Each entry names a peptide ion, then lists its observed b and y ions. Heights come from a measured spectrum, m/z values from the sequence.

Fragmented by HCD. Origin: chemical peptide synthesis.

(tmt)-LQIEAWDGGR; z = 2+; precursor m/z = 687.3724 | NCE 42
175.1190 23 y1
232.1404 2 y2
289.1619 100 y3
343.2543 28 b1
404.1888 5 y4
471.3128 35 b2
584.3969 11 b3
590.2681 3 y5
661.3052 12 y6
713.4395 22 b4
784.4766 11 b5
790.3478 4 y7
903.4319 4 y8
1031.4905 3 y9
1085.5829 3 b7
1199.6259 2 b9

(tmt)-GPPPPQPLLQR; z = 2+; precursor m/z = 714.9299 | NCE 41
175.1190 44 y1
287.1917 100 b1
303.1775 6 y2
384.2444 52 b2
416.2616 6 y3
426.2585 5 y7^2
474.7849 24 y8^2
481.2972 7 b3
523.3113 6 y9^2
529.3456 2 y4
571.8376 4 y10^2
578.3500 2 b4
626.3984 35 y5
754.4570 3 y6
803.4613 39 b6
851.5098 29 y7
948.5625 46 y8
1013.5981 5 b8
1045.6152 40 y9
1142.6681 29 y10

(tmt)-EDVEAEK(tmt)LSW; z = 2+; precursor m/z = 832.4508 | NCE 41
205.0972 2 y1
292.1292 2 y2
359.2128 22 b1
474.2397 100 b2
573.3082 22 b3
630.3478 11 b7^2
686.8898 2 b8^2
702.3508 45 b4
730.4059 1 b9^2
762.4711 8 y4
773.3879 22 b5
891.5137 3 y5
902.4305 25 b6
962.5508 5 y6
1091.5934 2 y7
1190.6619 4 y8
1305.6888 2 y9

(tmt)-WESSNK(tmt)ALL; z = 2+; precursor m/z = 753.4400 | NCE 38
416.2495 49 b1
545.2921 55 b2
595.8322 65 b6^2
631.3507 100 b7^2
632.3242 31 b3
673.4810 16 y4
687.8927 64 b8^2
719.3562 12 b4
787.5239 11 y5
833.3991 17 b5
874.5559 11 y6
961.5880 22 y7
1090.6306 28 y8
1190.6570 5 b6

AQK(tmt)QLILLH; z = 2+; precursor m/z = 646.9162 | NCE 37
156.0768 100 y1
269.1608 18 y2
343.2133 7 b4^2
382.2449 2 y3
399.7554 8 b5^2
456.2974 28 b6^2
512.8395 22 b7^2
569.3815 4 b8^2
685.4194 12 b4
798.5035 14 b5
911.5876 37 b6
1024.6716 39 b7
1137.7557 15 b8

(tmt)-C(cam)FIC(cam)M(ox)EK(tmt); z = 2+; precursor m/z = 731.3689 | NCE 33
376.2757 67 y1
390.2009 100 b1
406.6958 1 y4^2
505.3183 24 y2
537.2693 73 b2
650.3533 72 b3
652.3537 8 y3
810.3840 27 b4
812.3844 19 y4
925.4684 8 y5
957.4194 3 b5
1072.5369 11 y6
1086.4620 5 b6

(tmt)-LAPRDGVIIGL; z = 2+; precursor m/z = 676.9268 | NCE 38
132.1019 11 y1
189.1234 29 y2
302.2074 13 y3
343.2543 77 b1
391.7397 48 b5^2
414.2914 32 b2
415.2915 5 y4
420.2505 11 b6^2
469.7847 41 b7^2
470.2847 11 y9^2
511.3441 4 b3
526.3267 100 b8^2
582.8687 62 b9^2
611.3795 38 b10^2
667.4453 2 b4
782.4722 3 b5
839.4937 2 b6
842.5094 2 y8
938.5621 15 b7
939.5622 22 y9
1010.5993 26 y10
1051.6461 24 b8
1164.7302 4 b9
1221.7517 3 b10

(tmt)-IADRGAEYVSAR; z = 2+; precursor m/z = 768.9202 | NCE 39
175.1190 100 y1
246.1561 10 y2
333.1881 9 y3
343.2543 28 b1
407.2426 1 b6^2
414.2914 10 b2
432.2565 5 y4
471.7639 20 b7^2
504.7647 68 y9^2
529.3184 53 b3
553.2956 20 b8^2
562.2782 4 y10^2
595.3198 28 y5
597.7968 5 y11^2
602.8298 13 b9^2
646.3458 19 b10^2
681.8644 16 b11^2
685.4194 8 b4
742.4409 2 b5
795.3995 4 y7
852.4210 28 y8
942.5206 12 b7
1008.5221 7 y9
1105.5840 4 b8
1204.6523 2 b9
1291.6843 3 b10
1362.7214 11 b11

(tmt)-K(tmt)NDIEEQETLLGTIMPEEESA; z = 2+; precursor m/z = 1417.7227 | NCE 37
177.0870 8 y2
587.4281 18 b1
661.2675 52 y6
701.4710 6 b2
792.3080 17 y7
816.4980 56 b3
829.9537 100 b10^2
886.4957 41 b11^2
915.0065 35 b12^2
929.5820 9 b4
965.5303 15 b13^2
1058.6246 20 b5
1087.5925 6 b15^2
1187.6672 18 b6
1315.7258 12 b7
1444.7684 11 b8
1545.8160 9 b9

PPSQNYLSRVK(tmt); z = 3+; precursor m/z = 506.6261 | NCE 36
195.1128 2 b2
359.7423 3 y4^2
376.2757 11 y1
416.2843 4 y5^2
475.3441 6 y2
497.8160 6 y6^2
524.2463 2 b5
554.8375 14 y7^2
618.8668 21 y8^2
662.3828 73 y9^2
687.3097 2 b6
710.9091 100 y10^2
718.4773 2 y4
831.5613 2 y5
994.6247 1 y6
1108.6676 2 y7
1323.7582 1 y9

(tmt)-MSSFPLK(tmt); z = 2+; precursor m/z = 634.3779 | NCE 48
361.2107 62 b1
376.2757 100 y1
448.2427 64 b2
489.3598 19 y2
535.2748 79 b3
586.4125 68 y3
682.3431 24 b4
733.4810 8 y4
779.3959 2 b5
820.5130 2 y5
892.4800 1 b6
907.5450 3 y6